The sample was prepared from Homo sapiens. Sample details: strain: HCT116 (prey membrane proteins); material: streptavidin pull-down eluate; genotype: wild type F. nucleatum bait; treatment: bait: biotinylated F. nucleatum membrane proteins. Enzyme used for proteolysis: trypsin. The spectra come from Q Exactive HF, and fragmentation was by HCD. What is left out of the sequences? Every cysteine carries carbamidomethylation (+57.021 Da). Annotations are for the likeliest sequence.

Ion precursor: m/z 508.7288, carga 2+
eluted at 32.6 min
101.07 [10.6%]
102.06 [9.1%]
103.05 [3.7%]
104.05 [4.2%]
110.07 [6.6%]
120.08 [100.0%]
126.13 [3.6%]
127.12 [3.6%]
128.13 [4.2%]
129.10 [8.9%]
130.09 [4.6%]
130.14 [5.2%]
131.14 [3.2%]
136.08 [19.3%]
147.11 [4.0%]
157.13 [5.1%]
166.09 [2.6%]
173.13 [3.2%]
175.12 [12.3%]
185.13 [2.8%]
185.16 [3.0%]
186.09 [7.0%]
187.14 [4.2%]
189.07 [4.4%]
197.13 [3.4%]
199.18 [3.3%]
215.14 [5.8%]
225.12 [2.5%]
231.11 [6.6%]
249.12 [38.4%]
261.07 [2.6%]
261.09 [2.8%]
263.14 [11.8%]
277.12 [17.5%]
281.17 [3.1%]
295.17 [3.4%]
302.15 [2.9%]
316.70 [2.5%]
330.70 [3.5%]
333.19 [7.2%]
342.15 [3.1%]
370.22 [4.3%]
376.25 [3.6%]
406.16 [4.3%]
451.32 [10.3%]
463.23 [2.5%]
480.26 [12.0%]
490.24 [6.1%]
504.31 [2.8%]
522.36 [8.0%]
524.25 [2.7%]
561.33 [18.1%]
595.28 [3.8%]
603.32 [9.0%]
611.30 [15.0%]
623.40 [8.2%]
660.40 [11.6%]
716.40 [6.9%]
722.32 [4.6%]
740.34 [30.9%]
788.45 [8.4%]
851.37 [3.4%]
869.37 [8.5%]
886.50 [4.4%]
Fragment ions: 120.08 is immonium F, 249.12 is a2, 740.34 is y6, 277.12 is b2, 611.30 is y5, 175.12 is y1, 480.26 is y4, 102.06 is immonium E, 869.37 is y7, 333.19 is y3, 722.32 is y6-H2O, 406.16 is b3, 104.05 is immonium M, 851.37 is y7-H2O, 261.09 is internal-EM, 463.23 is y4-NH3
Proposed sequence: FEEMFASR (near certain, 99%)
Modifications: none; Formula: C45H65N11O14S; Intensity explained: 50%; Cleavages seen: 6 of 7; Neutral mass: 1015.443 Da
Probable co-eluting peptide: MGILLSNNR, charge 2, m/z 509.28; its peaks: 189.07 is b2, 302.15 is b3, 490.24 is y4, 603.32 is y5, 716.40 is y6